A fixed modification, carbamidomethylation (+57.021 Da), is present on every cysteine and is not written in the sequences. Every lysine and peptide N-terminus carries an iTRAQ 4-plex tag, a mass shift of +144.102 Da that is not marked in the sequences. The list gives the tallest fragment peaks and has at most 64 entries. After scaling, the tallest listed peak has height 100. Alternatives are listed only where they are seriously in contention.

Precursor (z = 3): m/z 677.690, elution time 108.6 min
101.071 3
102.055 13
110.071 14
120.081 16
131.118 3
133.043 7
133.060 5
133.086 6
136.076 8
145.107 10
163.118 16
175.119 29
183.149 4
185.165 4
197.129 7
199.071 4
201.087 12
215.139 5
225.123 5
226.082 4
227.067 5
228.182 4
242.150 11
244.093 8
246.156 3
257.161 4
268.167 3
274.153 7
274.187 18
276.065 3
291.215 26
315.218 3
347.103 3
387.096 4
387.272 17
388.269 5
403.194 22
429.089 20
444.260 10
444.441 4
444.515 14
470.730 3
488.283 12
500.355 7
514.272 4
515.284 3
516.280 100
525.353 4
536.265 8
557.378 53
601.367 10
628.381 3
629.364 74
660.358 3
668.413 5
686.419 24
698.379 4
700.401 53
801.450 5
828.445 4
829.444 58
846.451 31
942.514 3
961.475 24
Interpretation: EELIAELQDCEGLIVR (99%)
Mods: only the fixed ones
Molecular formula: C84[13C]3H147N22[15N]O30S
Calculated monoisotopic mass: 2030.0476 Da
Backbone bonds with an ion: 14 of 15
Protein match: D-3-phosphoglycerate dehydrogenase (PHGDH, O43175)
Location: 39-54
Neutral mass: 2030.048 Da
Residues whose order the peaks leave open: L7-Q8
Fragment matches: 175.119 = y1 | 274.187 = y2 | 387.272 = y3 | 500.355 = y4 | 557.378 = y5 | 686.419 = y6 | 846.451 = y7 | 961.475 = y8 | 274.153 = b1 | 403.194 = b2 | 516.280 = b3 | 629.364 = b4 | 700.401 = b5 | 829.444 = b6 | 257.161 = y2-NH3 | 668.413 = y6-H2O | 828.445 = y7-H2O | 536.265 = y9-H2O^2+ | 246.156 = a1 | 488.283 = a3 | 601.367 = a4 | 801.450 = a6 | 201.087 = AE internal | 242.150 = LQ internal | 244.093 = QD internal | 276.065 = DC internal | 347.103 = CEG internal | 101.071 = Imm-Q | 102.055 = Imm-E | 133.043 = Imm-C(cam)

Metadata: Sample origin: Homo sapiens. Sample details: strain: HCT116; material: cells; health: colorectal cancer; itraq mix: metastatic clone (116, 117) vs non-metastatic parent clone (114, 115). Digestion was done with trypsin. Measured on LTQ Orbitrap Velos.